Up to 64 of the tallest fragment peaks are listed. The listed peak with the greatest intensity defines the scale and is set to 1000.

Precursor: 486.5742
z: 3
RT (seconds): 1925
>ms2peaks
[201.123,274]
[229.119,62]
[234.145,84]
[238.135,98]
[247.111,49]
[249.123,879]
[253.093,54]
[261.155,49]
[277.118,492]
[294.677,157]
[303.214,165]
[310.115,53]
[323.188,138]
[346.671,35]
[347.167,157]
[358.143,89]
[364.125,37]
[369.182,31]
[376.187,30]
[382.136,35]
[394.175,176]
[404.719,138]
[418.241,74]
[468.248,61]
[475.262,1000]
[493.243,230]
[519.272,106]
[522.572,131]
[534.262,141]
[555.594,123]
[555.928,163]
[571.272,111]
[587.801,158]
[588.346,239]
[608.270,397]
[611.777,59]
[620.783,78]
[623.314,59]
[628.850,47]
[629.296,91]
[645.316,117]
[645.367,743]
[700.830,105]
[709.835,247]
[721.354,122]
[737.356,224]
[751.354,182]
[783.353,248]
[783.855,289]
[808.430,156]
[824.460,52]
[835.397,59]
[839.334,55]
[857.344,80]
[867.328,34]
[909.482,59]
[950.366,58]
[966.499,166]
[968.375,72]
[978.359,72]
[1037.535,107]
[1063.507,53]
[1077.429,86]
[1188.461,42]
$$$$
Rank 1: TVGHDLNLDVC[Carbamidomethyl]SK (0.99)
Mods: carbamidomethylation on C11 | Backbone bonds with an ion: 8 of 12 | Neutral mass: 1456.701 Da | Termini: one end was not made by the enzyme | Residues whose order the peaks leave open: T1-V2, G3-H4, D5-L6, S12-K13
Labelled peaks:
b2: 201.123
y2: 234.145
b7++: 369.182
y3: 394.175
y4: 493.243
y5: 608.270
y11-NH3++: 620.783
b6: 623.314
y11++: 629.296
y6: 721.354
b7: 737.356
y7: 835.397
y9: 1063.507

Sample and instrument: Digestion enzyme: trypsin. Fragmentation: HCD; instrument: Orbitrap Exploris 480.